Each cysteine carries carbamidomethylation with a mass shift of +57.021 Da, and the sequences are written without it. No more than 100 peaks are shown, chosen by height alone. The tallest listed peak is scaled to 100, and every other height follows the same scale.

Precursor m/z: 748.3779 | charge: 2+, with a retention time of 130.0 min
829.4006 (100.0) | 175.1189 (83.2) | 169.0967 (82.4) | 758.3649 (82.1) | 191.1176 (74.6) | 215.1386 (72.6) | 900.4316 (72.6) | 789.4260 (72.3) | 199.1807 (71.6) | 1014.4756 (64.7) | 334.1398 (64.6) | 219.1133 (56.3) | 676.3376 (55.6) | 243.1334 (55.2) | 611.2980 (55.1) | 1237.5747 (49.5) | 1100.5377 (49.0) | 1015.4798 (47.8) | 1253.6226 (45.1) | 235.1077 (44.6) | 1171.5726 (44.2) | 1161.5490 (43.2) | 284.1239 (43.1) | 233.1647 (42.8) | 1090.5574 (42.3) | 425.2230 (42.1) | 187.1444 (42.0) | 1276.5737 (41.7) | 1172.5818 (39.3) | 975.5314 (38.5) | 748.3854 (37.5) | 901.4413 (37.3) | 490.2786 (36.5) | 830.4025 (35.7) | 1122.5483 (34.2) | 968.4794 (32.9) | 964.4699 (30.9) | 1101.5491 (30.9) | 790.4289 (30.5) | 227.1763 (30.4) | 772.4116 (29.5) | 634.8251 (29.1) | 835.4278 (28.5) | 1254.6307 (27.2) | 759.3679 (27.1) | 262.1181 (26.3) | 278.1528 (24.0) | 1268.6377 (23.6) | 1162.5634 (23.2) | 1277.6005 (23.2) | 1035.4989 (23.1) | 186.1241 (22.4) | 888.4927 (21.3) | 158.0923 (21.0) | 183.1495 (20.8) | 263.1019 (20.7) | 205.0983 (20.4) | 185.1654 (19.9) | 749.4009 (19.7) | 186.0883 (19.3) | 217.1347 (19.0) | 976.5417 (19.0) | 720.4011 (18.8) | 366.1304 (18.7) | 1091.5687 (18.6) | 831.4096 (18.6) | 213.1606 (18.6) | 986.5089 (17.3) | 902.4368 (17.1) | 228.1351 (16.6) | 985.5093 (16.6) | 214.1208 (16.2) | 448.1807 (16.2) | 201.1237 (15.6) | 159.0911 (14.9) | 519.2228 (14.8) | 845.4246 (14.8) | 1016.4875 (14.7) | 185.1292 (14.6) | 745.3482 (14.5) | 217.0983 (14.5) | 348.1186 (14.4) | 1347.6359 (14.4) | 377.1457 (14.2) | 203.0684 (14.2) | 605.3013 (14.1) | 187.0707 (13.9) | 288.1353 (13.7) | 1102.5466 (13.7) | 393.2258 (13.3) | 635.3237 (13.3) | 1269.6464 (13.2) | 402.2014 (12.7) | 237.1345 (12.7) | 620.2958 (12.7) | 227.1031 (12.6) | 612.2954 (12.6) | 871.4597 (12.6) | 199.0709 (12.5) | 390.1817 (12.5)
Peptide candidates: {"LEYDSVLADMLAR": "99%"}
Precursor mass error: +1.6 ppm
Bond coverage: 9 of 12
Source protein: Urease accessory protein UreE (ureE, Q1LPS8)
Residues: 114-126
Neutral mass: 1494.741 Da
Order taken from the database: L1-E2, M10-A12
Interpreted peaks:
ion	m/z
y1-NH3	158.0923
y1	175.1189
a2	215.1386
b2	243.1334
internal YDS-H2O	348.1186
internal YDS	366.1304
y4	490.2786
y5	605.3013
y6	676.3376
y7-NH3	772.4116
y7	789.4260
y7+i	790.4289
y8-NH3	871.4597
y8	888.4927
y9	975.5314
y9+i	976.5417
y10	1090.5574
y10+i	1091.5687
y11	1253.6226
y11+i	1254.6307
Another precursor seems to contribute: FADFNAAFGFMTR (2+, m/z 747.85): b2 219.1133, b3 334.1398, y5 611.2980, y6 758.3649, y7 829.4006, y8 900.4316, y9 1014.4756, y10 1161.5490, y11 1276.5737

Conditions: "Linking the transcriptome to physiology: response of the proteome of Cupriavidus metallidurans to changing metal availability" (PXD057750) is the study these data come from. Derived from Cupriavidus metallidurans CH34. The sample: medium: Tris-buffered mineral salt medium with sodium gluconate. The protease used was trypsin. Instrument: Orbitrap Exploris 480 (fragmentation by HCD).